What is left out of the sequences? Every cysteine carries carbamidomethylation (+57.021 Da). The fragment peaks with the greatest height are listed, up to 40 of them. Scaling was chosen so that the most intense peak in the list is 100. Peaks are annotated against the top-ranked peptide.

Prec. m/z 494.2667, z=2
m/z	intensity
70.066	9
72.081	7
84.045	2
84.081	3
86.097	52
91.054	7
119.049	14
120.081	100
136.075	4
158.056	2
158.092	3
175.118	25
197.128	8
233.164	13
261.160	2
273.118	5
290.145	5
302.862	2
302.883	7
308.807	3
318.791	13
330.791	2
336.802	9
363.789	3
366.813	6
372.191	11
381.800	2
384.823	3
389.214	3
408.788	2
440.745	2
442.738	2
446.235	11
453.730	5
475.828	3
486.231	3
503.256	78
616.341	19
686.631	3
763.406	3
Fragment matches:
* 175.118 = y1 +R
* 290.145 = y2 +D
* 389.214 = y3 +V
* 446.235 = y4 +G
* 503.256 = y5 +G
* 616.341 = y6 +L
* 763.406 = y7 +F
* 372.191 = b3 +[Gln->pyro-Glu]-QIF
* 158.092 = y1-NH3
* 273.118 = y2-NH3
* 486.231 = y5-NH3
* 84.045 = a1
* 197.128 = a2
* 233.164 = IF-CO internal
* 261.160 = IF internal
* 72.081 = V immonium
* 86.097 = L/I immonium
* 120.081 = F immonium
Suggested sequence: [Gln->pyro-Glu]-QIFLGGVDR
Match probability: 0.99
Chemical formula: C45H70N12O13
Calculated mass: 986.5185 Da
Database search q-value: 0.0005
Protein match: ADP/ATP translocase 1 (Slc25a4, P48962)
Protein's organism: Mus musculus
Stretches of unproven order: Q1-I2

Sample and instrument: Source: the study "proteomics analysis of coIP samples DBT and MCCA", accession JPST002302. The biological material was derived from Mus musculus. Sample details: genotype: wild type; treatment: IgG control pull-down. Proteolysis: trypsin. Fragmentation by HCD; spectra measured on Q Exactive.